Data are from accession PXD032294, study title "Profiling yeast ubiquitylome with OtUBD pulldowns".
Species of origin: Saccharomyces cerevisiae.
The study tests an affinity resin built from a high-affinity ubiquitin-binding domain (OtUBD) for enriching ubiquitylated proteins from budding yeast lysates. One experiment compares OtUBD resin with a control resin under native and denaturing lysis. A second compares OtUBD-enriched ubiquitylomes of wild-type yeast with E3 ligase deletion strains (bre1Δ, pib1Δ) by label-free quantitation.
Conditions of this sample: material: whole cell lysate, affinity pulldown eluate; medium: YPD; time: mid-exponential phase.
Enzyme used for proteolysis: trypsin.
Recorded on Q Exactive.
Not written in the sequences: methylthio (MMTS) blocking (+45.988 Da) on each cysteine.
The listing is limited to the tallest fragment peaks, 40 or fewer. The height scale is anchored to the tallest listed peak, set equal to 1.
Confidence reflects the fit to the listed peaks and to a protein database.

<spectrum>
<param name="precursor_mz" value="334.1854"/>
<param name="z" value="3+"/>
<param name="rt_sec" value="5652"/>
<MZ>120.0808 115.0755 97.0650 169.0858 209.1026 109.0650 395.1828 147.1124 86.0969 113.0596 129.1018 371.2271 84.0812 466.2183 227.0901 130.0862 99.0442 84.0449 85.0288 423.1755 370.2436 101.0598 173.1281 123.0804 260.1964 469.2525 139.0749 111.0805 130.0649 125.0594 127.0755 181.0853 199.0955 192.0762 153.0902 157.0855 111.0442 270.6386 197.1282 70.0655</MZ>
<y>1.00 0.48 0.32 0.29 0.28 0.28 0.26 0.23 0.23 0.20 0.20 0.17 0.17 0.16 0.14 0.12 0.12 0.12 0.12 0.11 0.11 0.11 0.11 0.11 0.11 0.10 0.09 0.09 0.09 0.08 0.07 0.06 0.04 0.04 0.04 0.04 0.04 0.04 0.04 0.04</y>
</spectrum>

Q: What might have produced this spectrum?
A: AHWAFQLK
Estimated confidence: 90%

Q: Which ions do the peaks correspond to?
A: 84.04 is Q-17 immonium, 84.08 is K-17 immonium, 86.10 is L/I immonium, 120.08 is F immonium, 129.10 is y1-18, 130.09 is y1-17, 147.11 is y1, 209.10 is b2, 260.20 is y2, 370.24 is y3-18, 371.23 is y3-17, 395.18 is b3, 466.22 is b4

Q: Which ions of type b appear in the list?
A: b2, b3 and b4.

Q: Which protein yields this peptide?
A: Inactive metallocarboxypeptidase ECM14 (ECM14, P38836), residues 384 to 391.

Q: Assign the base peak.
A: The ion observed at m/z 120.0808 is F immonium. It represents the immonium ion of phenylalanine.